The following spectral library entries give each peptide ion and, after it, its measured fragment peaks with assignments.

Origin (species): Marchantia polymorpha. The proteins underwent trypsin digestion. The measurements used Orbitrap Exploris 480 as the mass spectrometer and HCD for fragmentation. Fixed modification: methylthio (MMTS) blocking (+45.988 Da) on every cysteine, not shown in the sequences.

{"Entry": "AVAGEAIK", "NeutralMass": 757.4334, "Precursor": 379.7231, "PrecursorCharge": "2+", "m_z": [129.066, 129.102, 130.086, 141.102, 143.118, 147.113, 157.133, 169.097, 171.113, 175.119, 185.128, 187.071, 201.087, 242.185, 258.108, 260.196, 296.171, 301.150, 311.134, 326.170, 329.145, 331.233, 343.196, 371.189, 376.194, 396.224, 397.207, 414.234, 442.229, 460.275, 462.254, 489.277, 517.297, 536.289, 588.334, 590.324, 610.326, 643.351, 661.362, 687.401], "rel_int": [5.3, 6.1, 4.5, 7.4, 100.0, 10.4, 2.0, 3.3, 24.8, 1.4, 1.2, 3.1, 8.1, 1.4, 24.1, 11.2, 1.4, 3.2, 1.6, 1.9, 36.1, 8.1, 1.9, 2.0, 1.4, 1.3, 2.5, 8.0, 4.8, 2.3, 1.2, 2.3, 13.1, 2.0, 59.5, 9.5, 3.1, 2.1, 13.4, 2.7], "label": ["AG internal", "y1-H2O", "y1-NH3", "", "a2", "y1", "AI-CO internal", "", "b2", "", "AI internal", "GE internal", "EA internal", "y2-H2O", "AGE internal", "y2", "", "", "", "", "AGEA internal", "y3", "", "GEAI internal", "", "", "", "", "", "y4", "", "", "y5", "", "y6", "", "", "", "", "y7"]}
Confidence: 0.99

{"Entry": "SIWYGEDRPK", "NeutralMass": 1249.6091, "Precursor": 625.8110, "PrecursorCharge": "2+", "m_z": [129.102, 130.086, 136.075, 141.102, 147.113, 159.092, 169.097, 173.128, 175.119, 201.123, 218.150, 240.134, 283.176, 297.192, 311.171, 315.202, 322.155, 386.239, 387.202, 400.266, 408.224, 457.277, 479.261, 497.272, 502.203, 515.293, 517.240, 525.753, 528.315, 573.264, 607.354, 619.304, 701.356, 718.372, 847.402, 864.420, 902.417, 904.436, 966.422, 1050.498], "rel_int": [10.8, 5.3, 10.3, 4.8, 12.7, 39.0, 13.1, 27.0, 3.6, 5.7, 4.6, 30.0, 10.7, 6.9, 34.2, 100.0, 6.6, 17.1, 3.4, 4.4, 6.4, 10.2, 6.3, 3.2, 6.5, 3.7, 5.4, 3.0, 4.0, 3.2, 3.0, 3.6, 26.9, 5.1, 3.0, 28.6, 2.8, 7.5, 3.1, 19.8], "label": ["y1-H2O", "y1-NH3", "imm(Y)", "", "y1", "imm(W)", "", "a2", "", "b2", "", "", "", "", "", "", "", "", "b3", "y3", "", "", "", "", "", "y4", "y8-NH3 2+", "y8 2+", "", "", "", "", "y6", "", "", "y7", "", "", "", "y8"]}
Confidence: 0.99

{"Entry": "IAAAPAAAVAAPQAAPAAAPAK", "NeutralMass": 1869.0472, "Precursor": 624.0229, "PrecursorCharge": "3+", "m_z": [131.070, 141.102, 147.112, 149.081, 157.133, 169.097, 185.128, 198.123, 226.118, 240.134, 256.165, 297.155, 311.171, 313.187, 315.202, 319.186, 327.202, 368.192, 368.721, 382.208, 386.239, 410.239, 453.245, 457.276, 481.276, 488.265, 496.779, 524.278, 552.313, 566.328, 607.317, 637.365, 678.355, 694.388, 696.403, 736.434, 767.439, 878.486, 895.499, 992.551], "rel_int": [29.2, 16.4, 18.3, 17.8, 33.7, 35.7, 66.6, 16.0, 75.9, 57.5, 66.8, 51.4, 78.5, 37.2, 100.0, 19.8, 19.9, 42.3, 29.1, 41.7, 23.8, 31.2, 46.2, 14.5, 40.4, 14.7, 59.9, 17.2, 43.1, 35.4, 16.7, 73.5, 30.1, 17.9, 38.8, 26.8, 67.6, 14.8, 15.7, 99.2], "label": ["", "AP-CO internal", "y1", "", "a2", "AP internal", "b2", "PQ-CO internal", "PQ internal", "AAP internal", "b3", "APQ internal", "AAAP internal", "y7 2+", "y3", "", "b4", "AAPQ internal", "", "", "y4", "PAAAV internal", "", "y5", "PAAAVA internal", "y11-NH3 2+", "y11 2+", "", "", "b7", "", "b8", "", "", "y8", "b9", "y9", "", "y10", "y11"]}
Confidence: 0.99

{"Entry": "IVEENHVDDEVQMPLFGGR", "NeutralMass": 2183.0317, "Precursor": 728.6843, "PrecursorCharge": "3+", "m_z": [129.102, 131.070, 136.075, 149.081, 176.458, 183.149, 185.165, 200.624, 211.143, 213.159, 223.118, 289.161, 310.576, 323.687, 340.260, 382.893, 436.230, 549.313, 551.215, 590.275, 629.345, 635.527, 644.950, 646.366, 683.197, 777.408, 888.445, 905.466, 1051.461, 1180.507, 1279.583, 1363.634, 1979.320], "rel_int": [6.1, 7.0, 7.6, 5.5, 6.1, 9.6, 23.0, 4.9, 6.0, 12.2, 8.6, 8.7, 5.1, 22.8, 5.5, 5.4, 9.3, 9.1, 5.5, 5.9, 9.0, 5.6, 5.1, 100.0, 6.2, 33.1, 15.0, 20.3, 9.1, 33.1, 12.4, 7.9, 6.4], "label": ["", "", "", "", "", "PL-CO internal", "a2", "", "PL internal", "b2", "", "y3", "", "y6 2+", "", "", "y4", "y5", "", "", "y6-NH3", "", "", "y6", "", "y7", "y8-NH3", "y8", "b9", "b10", "b11", "y12", ""]}
Confidence: 0.99

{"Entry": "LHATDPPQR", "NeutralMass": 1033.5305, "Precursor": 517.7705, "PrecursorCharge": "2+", "m_z": [129.102, 143.082, 147.112, 166.061, 169.097, 171.076, 175.119, 178.134, 181.109, 189.087, 209.103, 214.118, 217.081, 223.155, 234.123, 244.164, 251.150, 288.204, 322.187, 341.182, 383.203, 400.229, 407.166, 425.177, 441.793, 452.222, 461.230, 479.272, 480.256, 481.253, 497.282, 500.266, 525.837, 538.262, 713.357, 746.295, 753.297, 784.392, 882.578, 1050.660], "rel_int": [5.9, 5.0, 2.2, 15.6, 1.6, 1.3, 7.0, 3.9, 1.9, 7.0, 9.3, 2.1, 2.3, 12.5, 12.0, 1.4, 36.8, 2.4, 9.4, 2.2, 1.3, 1.8, 2.0, 8.3, 5.0, 1.5, 8.9, 2.1, 4.9, 1.4, 100.0, 1.4, 2.2, 4.7, 4.8, 2.5, 1.8, 18.4, 4.0, 1.5], "label": ["", "", "", "", "", "", "y1", "", "HA-CO internal", "TD-CO internal", "HA internal", "", "TD internal", "a2", "", "", "b2", "", "b3", "", "y3-NH3", "y3", "", "HATD internal", "", "y8-H2O 2+", "y8 2+", "y4-H2O", "y4-NH3", "", "y4", "", "", "b5", "y6", "", "", "y7", "", ""]}
Confidence: 0.99

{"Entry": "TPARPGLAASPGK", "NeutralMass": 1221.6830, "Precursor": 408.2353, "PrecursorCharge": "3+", "m_z": [127.086, 129.102, 130.086, 136.075, 141.102, 145.061, 147.113, 155.081, 169.097, 171.113, 204.134, 226.155, 242.113, 244.165, 282.684, 298.139, 301.186, 332.200, 336.672, 365.183, 367.718, 374.552, 375.202, 388.218, 401.186, 411.234, 429.179, 504.248, 512.797, 530.295, 561.324, 575.284, 592.357, 663.392, 672.337, 724.409, 729.360, 734.432, 793.467, 821.463], "rel_int": [12.3, 24.2, 13.5, 4.4, 7.5, 15.2, 22.2, 9.9, 8.8, 9.6, 7.1, 6.5, 4.4, 38.5, 6.0, 13.1, 35.3, 5.6, 100.0, 10.6, 4.4, 22.1, 8.6, 8.3, 4.2, 5.1, 9.3, 13.3, 23.5, 5.2, 21.0, 53.4, 5.5, 5.2, 23.0, 6.9, 5.2, 5.9, 7.1, 14.2], "label": ["", "y1-H2O", "y1-NH3", "", "", "", "y1", "", "", "a2", "y2", "", "SPG internal", "", "", "", "y3", "", "", "", "", "y12 3+", "", "y4", "", "", "", "", "y11 2+", "y6", "y12 2+", "", "PARPGL internal", "", "", "", "", "", "", ""]}
Confidence: 0.99